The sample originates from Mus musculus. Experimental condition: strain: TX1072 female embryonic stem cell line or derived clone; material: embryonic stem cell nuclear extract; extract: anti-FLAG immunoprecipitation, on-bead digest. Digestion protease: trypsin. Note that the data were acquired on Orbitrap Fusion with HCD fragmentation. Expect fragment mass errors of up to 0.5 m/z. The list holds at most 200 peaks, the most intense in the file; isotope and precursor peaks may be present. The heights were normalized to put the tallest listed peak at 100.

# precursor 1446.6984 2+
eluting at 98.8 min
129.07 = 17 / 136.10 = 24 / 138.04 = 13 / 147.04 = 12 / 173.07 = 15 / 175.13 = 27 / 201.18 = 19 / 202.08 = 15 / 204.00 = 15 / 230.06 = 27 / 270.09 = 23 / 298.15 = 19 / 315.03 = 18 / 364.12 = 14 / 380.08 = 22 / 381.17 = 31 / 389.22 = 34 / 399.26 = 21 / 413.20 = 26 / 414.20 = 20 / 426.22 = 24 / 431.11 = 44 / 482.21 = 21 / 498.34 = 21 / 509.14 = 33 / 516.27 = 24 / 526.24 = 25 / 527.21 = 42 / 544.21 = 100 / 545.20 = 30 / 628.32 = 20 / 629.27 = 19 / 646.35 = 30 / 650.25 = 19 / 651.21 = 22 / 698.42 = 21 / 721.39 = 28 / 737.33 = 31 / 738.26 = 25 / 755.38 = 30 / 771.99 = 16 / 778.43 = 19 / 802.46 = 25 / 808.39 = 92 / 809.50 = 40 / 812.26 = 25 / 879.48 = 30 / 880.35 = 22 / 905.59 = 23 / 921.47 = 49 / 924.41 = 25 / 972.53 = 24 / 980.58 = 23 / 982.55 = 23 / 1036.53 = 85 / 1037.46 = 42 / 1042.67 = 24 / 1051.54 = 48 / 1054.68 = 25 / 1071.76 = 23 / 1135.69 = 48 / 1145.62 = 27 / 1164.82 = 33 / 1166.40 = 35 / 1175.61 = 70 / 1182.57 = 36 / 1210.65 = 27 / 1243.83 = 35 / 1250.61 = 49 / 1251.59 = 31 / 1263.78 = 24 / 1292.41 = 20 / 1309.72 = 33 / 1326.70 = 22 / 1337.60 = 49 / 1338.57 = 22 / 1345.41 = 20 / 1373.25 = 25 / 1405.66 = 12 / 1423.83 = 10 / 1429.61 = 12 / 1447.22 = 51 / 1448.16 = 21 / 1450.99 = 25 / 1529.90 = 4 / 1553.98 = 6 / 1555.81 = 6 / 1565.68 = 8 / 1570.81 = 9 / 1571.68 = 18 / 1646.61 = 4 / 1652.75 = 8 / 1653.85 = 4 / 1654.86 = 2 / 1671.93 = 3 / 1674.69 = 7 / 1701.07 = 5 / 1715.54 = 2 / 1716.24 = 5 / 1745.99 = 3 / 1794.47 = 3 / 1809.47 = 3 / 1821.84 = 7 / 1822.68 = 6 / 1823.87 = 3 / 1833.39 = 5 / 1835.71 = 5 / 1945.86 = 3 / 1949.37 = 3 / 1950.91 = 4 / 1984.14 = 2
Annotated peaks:
  175.13 y1 +R
  389.22 y3 +LT
  721.39 y6 +CND
  808.39 y7 +S
  921.47 y8 +L
  1036.53 y9 +D
  1135.69 y10 +V
  1250.61 y11 +D
  1337.60 y12 +S
  1821.84 y17
  1950.91 y18 +E
  230.06 b2 +TQ
  431.11 b4 +SN
  544.21 b5 +L
  1555.81 b15
  413.20 b4-H2O
  526.24 b5-H2O
  527.21 b5-NH3
  924.41 b9-H2O
  516.27 a5
  545.20 b5 iso1
  809.50 y7 iso1
  1037.46 y9 iso1
  1251.59 y11 iso1
  1338.57 y12 iso1
  1822.68 y17 iso1
Candidate sequences:
1. TQSNLPTSLEGLSNLSDVDLSCNDLTR - 0.99
PTMs: none; Formula: C118H198N34O48S; Calculated monoisotopic mass: 2891.3818 Da; Explained intensity: 37%; Protein: Protein flightless-1 homolog (Flii, Q9JJ28); Residues: 211-237; Measured neutral mass: 2891.382 Da; Residues whose order the peaks leave open: T1-Q2, S3-N4, P6-L9, G11-L15, C22-D24, L25-T26